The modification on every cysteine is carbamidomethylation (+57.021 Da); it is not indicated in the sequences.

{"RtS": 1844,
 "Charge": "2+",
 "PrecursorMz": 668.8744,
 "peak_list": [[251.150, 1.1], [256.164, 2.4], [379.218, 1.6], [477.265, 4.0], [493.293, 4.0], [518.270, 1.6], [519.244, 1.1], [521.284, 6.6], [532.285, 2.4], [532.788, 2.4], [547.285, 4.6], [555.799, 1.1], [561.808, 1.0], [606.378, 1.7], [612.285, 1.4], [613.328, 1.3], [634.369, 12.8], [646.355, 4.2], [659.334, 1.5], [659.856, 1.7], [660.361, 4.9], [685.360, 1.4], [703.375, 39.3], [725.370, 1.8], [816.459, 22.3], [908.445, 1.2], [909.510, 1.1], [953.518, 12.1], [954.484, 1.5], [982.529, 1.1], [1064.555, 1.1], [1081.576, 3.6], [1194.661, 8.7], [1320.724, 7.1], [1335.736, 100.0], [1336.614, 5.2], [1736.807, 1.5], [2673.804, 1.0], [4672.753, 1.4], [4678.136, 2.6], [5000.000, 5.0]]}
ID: AALQHIGVTVGDR
Posterior probability: 99%
Calculated monoisotopic mass: 1335.7259 Da
Precursor mass error: +6.2 ppm
Share of listed intensity explained: 47%
Bond coverage: 7 of 12
Observed mass: 1335.734 Da
Stretches of unproven order: T9-R13
Labelled peaks:
* 251.15 = internal HI
* 256.16 = b3
* 477.27 = y9^2
* 521.28 = b5
* 532.29 = y10-H2O^2
* 532.79 = y10-H2O^2 M+1
* 547.29 = y5
* 634.37 = b6
* 646.36 = y6
* 660.36 = precursor-NH3^2
* 685.36 = y7-H2O
* 703.38 = y7
* 816.46 = y8
* 953.52 = y9
* 1064.56 = y10-NH3
* 1081.58 = y10
* 1194.66 = y11

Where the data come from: The material is from Adineta vaga. Recorded for this sample: material: whole animal soluble protein extract. The proteins were cleaved with trypsin. Instrument used: timsTOF Pro.